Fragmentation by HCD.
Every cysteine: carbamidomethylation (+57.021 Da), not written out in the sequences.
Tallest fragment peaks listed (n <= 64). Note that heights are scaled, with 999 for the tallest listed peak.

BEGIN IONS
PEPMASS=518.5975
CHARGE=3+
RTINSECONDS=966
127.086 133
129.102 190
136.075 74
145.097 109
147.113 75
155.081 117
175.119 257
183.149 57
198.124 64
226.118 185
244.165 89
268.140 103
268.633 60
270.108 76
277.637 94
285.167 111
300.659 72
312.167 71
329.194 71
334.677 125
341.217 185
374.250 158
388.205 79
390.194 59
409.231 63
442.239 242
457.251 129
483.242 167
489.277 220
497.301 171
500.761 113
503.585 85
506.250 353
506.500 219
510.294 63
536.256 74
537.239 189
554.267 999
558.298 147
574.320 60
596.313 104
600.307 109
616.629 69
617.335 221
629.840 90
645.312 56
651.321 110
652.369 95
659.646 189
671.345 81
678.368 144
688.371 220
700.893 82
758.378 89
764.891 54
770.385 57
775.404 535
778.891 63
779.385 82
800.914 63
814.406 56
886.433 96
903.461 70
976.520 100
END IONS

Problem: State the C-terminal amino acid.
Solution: R, that is, arginine.

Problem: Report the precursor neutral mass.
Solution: 1552.771 Da, where the mass equals 3 times (m/z − 1.00728).

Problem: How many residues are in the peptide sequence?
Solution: The peptide has 14 residues.

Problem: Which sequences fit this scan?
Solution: QRPGDPQSAQDKAR (0.99)

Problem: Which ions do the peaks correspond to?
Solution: int(PG-CO) = 127.086 | int(PG) = 155.081 | y1 = 175.119 | int(PQ-CO) = 198.124 | int(PQ) = 226.118 | b2-NH3 = 268.140 | b5-H2O^2 = 268.633 | int(PGD) = 270.108 | b5^2 = 277.637 | b2 = 285.167 | y5-NH3^2 = 300.659 | y3 = 374.250 | y7^2 = 388.205 | b7^2 = 390.194 | y4 = 489.277 | y9^2 = 500.761 | b5-H2O = 536.256 | b5-NH3 = 537.239 | b5 = 554.267 | y5-NH3 = 600.307 | y5 = 617.335 | b6 = 651.321 | y6-NH3 = 671.345 | y6 = 688.371 | y7-NH3 = 758.378 | y7 = 775.404 | b7 = 779.385 | y8-NH3 = 886.433 | y8 = 903.461

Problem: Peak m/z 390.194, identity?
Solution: It is b7^2 at m/z 390.194: the first 7 residues (QRPGDPQ), charge 2+.